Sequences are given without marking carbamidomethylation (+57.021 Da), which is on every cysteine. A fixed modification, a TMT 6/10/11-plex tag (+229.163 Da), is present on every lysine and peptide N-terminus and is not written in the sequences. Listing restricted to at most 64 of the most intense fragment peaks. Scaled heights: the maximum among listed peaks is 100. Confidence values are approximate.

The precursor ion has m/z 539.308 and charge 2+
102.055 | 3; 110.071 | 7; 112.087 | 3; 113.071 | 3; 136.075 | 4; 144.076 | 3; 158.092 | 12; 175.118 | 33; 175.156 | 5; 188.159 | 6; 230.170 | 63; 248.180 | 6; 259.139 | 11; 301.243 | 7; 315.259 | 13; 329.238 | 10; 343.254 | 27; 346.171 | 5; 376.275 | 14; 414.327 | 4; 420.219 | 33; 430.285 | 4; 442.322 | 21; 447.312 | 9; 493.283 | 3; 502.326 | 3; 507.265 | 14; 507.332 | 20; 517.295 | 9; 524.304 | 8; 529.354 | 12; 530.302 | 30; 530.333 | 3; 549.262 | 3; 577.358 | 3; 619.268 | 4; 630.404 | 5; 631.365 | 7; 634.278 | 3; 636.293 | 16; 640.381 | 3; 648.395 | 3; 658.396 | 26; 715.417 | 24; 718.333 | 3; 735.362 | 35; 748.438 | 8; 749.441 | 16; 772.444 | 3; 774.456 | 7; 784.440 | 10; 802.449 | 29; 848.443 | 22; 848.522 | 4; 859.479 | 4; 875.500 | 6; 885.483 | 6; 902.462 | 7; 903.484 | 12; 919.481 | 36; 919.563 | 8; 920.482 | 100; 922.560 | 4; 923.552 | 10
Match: LVSEGSTR (confident, 99%)
Modified residues: only the fixed ones | Bond coverage: 7 of 7 | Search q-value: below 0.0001 | Neutral mass: 1076.601 Da | Residues whose order the peaks leave open: none
Ion assignments:
102.055 | 3 imm(E); 110.071 | 7 none; 112.087 | 3 imm(R-NH3); 113.071 | 3 none; 136.075 | 4 none; 144.076 | 3 none; 158.092 | 12 y(1)-NH3; 175.118 | 33 y(1); 175.156 | 5 none; 188.159 | 6 none; 230.170 | 63 tag ion; 248.180 | 6 none; 259.139 | 11 y(2)-NH3; 301.243 | 7 none; 315.259 | 13 a(1); 329.238 | 10 none; 343.254 | 27 b(1); 346.171 | 5 y(3)-NH3; 376.275 | 14 none; 414.327 | 4 a(2); 420.219 | 33 y(4); 430.285 | 4 none; 442.322 | 21 b(2); 447.312 | 9 none; 493.283 | 3 none; 502.326 | 3 none; 507.265 | 14 none; 507.332 | 20 none; 517.295 | 9 none; 524.304 | 8 none; 529.354 | 12 b(3); 530.302 | 30 prec-H2O^2+; 530.333 | 3 none; 549.262 | 3 y(5); 577.358 | 3 none; 619.268 | 4 y(6)-NH3; 630.404 | 5 a(4); 631.365 | 7 none; 634.278 | 3 none; 636.293 | 16 y(6); 640.381 | 3 b(4)-H2O; 648.395 | 3 none; 658.396 | 26 b(4); 715.417 | 24 b(5); 718.333 | 3 y(7)-NH3; 735.362 | 35 y(7); 748.438 | 8 none; 749.441 | 16 none; 772.444 | 3 none; 774.456 | 7 a(6); 784.440 | 10 b(6)-H2O; 802.449 | 29 b(6); 848.443 | 22 none; 848.522 | 4 none; 859.479 | 4 none; 875.500 | 6 none; 885.483 | 6 b(7)-H2O; 902.462 | 7 none; 903.484 | 12 none; 919.481 | 36 none; 919.563 | 8 none; 920.482 | 100 none; 922.560 | 4 none; 923.552 | 10 none

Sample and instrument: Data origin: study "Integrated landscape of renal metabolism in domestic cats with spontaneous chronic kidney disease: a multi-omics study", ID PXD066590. The sample originates from Felis catus. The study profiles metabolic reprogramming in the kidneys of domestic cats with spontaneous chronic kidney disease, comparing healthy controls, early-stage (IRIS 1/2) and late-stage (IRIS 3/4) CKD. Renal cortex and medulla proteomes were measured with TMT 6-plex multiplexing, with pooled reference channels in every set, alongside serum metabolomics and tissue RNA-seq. Recorded for this sample: material: kidney cortex. The protein sample was treated with trypsin for digestion. Data acquired on Orbitrap Fusion Lumos.